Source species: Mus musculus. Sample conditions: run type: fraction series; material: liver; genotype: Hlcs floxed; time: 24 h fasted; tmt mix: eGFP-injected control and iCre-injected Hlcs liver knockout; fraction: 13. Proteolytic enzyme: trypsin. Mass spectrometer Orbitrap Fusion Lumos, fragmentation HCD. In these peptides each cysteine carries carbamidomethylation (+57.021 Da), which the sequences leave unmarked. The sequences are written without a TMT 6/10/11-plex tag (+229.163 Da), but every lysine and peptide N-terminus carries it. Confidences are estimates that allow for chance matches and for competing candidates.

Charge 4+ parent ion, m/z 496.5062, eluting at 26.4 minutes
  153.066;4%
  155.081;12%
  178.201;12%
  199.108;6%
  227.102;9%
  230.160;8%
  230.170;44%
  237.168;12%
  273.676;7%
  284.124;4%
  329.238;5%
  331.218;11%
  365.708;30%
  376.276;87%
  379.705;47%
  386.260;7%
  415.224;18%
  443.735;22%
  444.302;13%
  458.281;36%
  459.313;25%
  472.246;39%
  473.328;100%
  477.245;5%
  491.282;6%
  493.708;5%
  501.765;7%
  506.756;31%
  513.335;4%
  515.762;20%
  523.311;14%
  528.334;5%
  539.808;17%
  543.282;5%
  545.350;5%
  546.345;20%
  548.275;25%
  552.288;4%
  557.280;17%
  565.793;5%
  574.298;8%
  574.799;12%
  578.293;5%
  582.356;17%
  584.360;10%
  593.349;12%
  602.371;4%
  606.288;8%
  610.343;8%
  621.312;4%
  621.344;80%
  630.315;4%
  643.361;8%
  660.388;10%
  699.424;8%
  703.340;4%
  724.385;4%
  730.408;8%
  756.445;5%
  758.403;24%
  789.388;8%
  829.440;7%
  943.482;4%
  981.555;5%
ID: VEYHAGGSTQNSM(ox)K - secure
Intensity explained: 58%
Backbone bonds with an ion: 12 of 13
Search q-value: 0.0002
Neutral mass: 1981.996 Da
Order not shown by the fragments: T9-Q10
Fragment ions:
376.276,y1
523.311,y2
610.343,y3
724.385,y4
477.245,y6++
329.238,b1
458.281,b2
621.344,b3
758.403,b4
379.705,b4++
829.440,b5
415.224,b5++
443.735,b6++
943.482,b7
472.246,b7++
515.762,b8++
630.315,b10++
459.313,y2-CH4SO
546.345,y3-CH4SO
660.388,y4-CH4SO
506.756,b8-H2O++
557.280,b9-H2O++
621.312,b10-H2O++
593.349,a3
730.408,a4
230.170,whole tag